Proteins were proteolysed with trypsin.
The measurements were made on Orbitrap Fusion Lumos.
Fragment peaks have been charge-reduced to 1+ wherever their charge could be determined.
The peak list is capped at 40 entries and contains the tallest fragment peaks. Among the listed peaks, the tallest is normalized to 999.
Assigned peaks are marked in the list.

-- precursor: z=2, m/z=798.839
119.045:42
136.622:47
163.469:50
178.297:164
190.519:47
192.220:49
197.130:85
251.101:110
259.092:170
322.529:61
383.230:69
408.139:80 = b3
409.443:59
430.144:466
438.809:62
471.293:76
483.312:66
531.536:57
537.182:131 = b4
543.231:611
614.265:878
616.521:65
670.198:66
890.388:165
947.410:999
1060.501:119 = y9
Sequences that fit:
1. YEDERPDAQSAC[Carbamidomethyl]R (0.60)